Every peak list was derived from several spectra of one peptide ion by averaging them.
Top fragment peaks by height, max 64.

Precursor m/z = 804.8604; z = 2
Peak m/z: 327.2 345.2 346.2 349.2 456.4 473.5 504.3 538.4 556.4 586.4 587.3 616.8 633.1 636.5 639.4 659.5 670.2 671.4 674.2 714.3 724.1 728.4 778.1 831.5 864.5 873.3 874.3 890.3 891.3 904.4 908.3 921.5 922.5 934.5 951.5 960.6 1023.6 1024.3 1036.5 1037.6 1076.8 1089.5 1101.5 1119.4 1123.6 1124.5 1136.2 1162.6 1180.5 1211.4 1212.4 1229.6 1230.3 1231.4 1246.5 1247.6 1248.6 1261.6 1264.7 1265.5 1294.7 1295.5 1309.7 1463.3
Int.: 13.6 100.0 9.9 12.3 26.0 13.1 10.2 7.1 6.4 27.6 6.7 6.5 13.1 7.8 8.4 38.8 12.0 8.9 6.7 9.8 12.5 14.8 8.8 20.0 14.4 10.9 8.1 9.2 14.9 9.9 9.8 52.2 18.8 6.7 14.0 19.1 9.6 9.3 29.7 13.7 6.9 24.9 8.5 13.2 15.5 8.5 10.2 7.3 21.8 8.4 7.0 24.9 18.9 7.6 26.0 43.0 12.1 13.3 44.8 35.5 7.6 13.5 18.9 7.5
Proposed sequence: AENNGSDGYDLQPTK
Match confidence: very strong, 99%
Modifications: none
Calculated monoisotopic mass: 1607.7063 Da
Cleavages seen: 9 of 14
Species: Schizosaccharomyces pombe
Order taken from the database: A1-N3, L11-Q12, P13-K15
Fragment annotation:
  327.2 y3-H2O
  345.2 y3
  556.4 b6-NH3
  586.4 y5
  587.3 y5 M+1
  670.2 b7-H2O
  864.5 y7
  890.3 b9-H2O
  891.3 b9-NH3
  908.3 b9
  921.5 y8
  922.5 y8 M+1
  1036.5 y9
  1037.6 y9 M+1
  1119.4 b11-NH3
  1123.6 y10
  1124.5 y10 M+1
  1162.6 y11-H2O
  1180.5 y11
  1246.5 b12-H2O
  1247.6 b12-NH3
  1248.6 b12-NH3 M+1
  1264.7 b12
  1265.5 b12 M+1
  1294.7 y12

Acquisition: Organism: Schizosaccharomyces pombe. The fragments were produced by CID. The fragment scans are low resolution (about ±0.5 m/z).